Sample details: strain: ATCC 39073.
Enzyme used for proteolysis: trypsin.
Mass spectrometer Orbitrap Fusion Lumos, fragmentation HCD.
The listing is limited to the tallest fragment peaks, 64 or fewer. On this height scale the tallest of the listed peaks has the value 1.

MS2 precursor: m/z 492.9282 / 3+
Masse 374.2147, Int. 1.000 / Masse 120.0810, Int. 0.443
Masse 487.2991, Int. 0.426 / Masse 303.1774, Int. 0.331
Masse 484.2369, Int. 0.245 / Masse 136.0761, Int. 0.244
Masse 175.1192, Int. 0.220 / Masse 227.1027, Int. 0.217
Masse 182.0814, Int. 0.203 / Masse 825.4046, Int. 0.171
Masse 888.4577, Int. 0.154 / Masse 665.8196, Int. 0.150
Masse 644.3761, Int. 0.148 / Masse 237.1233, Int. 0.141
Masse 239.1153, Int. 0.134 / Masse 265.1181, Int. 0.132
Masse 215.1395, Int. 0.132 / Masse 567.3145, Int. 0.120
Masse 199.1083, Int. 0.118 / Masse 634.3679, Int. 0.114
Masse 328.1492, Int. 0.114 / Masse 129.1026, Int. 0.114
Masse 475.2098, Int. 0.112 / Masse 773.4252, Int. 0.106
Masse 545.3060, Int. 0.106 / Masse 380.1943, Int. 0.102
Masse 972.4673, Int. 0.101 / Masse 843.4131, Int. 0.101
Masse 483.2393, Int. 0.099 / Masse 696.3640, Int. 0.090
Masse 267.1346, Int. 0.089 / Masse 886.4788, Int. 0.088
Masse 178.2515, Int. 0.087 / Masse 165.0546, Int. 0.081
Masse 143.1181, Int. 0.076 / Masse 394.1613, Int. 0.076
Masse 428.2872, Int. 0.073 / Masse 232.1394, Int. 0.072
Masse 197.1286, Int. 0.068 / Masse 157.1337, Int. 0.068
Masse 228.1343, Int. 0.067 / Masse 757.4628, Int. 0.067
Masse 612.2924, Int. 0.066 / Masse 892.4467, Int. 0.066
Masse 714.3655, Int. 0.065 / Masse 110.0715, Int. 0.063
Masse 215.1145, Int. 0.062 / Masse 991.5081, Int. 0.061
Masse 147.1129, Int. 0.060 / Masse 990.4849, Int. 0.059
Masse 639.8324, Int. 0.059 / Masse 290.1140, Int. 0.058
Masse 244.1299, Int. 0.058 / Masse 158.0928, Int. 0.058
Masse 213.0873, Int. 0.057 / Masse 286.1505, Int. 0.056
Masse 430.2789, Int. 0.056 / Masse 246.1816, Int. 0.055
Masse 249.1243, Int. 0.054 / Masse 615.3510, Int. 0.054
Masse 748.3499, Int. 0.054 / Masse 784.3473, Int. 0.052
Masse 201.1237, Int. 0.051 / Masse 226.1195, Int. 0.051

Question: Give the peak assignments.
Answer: y1 = 175.1192, y2 = 232.1394, y3 = 303.1774, y4 = 374.2147, y5 = 487.2991, y6 = 634.3679, y8 = 892.4467, y9 = 991.5081, b6 = 714.3655, b7 = 843.4131, b8 = 990.4849, y1-NH3 = 158.0928, y2-NH3 = 215.1145, y3-NH3 = 286.1505, b5-H2O = 567.3145, b6-H2O = 696.3640, b7-H2O = 825.4046, b8-H2O = 972.4673, a2 = 215.1395, int DK = 244.1299, imm F = 120.0810

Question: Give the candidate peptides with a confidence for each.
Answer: EIDKVEEFLAAGR, probability 0.99

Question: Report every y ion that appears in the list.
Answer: y1, y2, y3, y4, y5, y6, y8 and y9.

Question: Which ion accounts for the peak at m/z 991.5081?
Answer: Ion: y9. m/z: 991.5081. Corresponds to the last 9 residues (VEEFLAAGR), charge 1+.

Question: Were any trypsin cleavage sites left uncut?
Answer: 1, C-terminal to K4.

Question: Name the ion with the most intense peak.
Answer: m/z 374.2147 represents y4, namely the last 4 residues (AAGR), charge 1+.